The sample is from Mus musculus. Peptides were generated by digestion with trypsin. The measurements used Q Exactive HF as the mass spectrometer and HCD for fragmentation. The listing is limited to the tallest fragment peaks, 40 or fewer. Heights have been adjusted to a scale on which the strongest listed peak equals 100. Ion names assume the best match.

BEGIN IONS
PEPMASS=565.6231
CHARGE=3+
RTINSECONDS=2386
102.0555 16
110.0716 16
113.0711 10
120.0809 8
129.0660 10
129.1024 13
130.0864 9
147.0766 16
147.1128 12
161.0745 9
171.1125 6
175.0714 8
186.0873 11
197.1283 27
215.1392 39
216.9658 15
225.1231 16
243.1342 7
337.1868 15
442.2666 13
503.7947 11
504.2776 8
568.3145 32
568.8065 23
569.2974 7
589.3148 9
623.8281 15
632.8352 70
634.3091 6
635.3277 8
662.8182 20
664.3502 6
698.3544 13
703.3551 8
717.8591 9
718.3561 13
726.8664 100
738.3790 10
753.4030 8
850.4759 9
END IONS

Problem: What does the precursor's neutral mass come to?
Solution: 1693.847 Da, obtained as 3 × (m/z − 1.00728).

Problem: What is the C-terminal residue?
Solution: Lysine, written K.

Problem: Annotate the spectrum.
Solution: y12++ at 726.8664, y10++ at 632.8352, a2 at 215.1392, y9++ at 568.3145, a1 at 102.0555, b2-H2O at 225.1231, int SS-CO at 147.0766, y10-H2O++ at 623.8281, y1-H2O at 129.1024, y11++ at 698.3544, y12-NH3++ at 718.3561, y1 at 147.1128, y8++ at 503.7947, y7 at 850.4759, y12-H2O++ at 717.8591, y1-NH3 at 130.0864, int SS at 175.0714, b2 at 243.1342, int LG at 171.1125

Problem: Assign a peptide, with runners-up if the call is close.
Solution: ELGMEERPYSSRLK (confidence 0.99)

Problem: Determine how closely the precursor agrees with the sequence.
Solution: The calculated value is m/z 565.6225, and the resulting error is +1.0 ppm.

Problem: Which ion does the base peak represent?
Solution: That peak, m/z 726.8664, is y12++: the last 12 residues (GMEERPYSSRLK), charge 2+.

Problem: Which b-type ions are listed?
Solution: b2.